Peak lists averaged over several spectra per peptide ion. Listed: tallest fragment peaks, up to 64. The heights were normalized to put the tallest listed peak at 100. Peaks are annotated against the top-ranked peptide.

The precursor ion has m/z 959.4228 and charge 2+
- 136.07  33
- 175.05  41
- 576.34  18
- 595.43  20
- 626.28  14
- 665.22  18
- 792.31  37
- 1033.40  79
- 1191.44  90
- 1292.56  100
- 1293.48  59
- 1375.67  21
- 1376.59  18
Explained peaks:
- y1, 175.05
- y9, 1033.40
- y11, 1191.44
- y12, 1292.56
- b5, 626.28
- imm. Y, 136.07
- y12 M+1, 1293.48
Peptide call: LDSYM(ox)TSAELDEGSVER (90%)
Intensity explained: 76%
Order taken from the database: L1-M5, S7-A8, E9-E16

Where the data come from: The specimen is from Zea mays. The spectra were recorded with HCD fragmentation. Fragment tolerance: 0.5 m/z.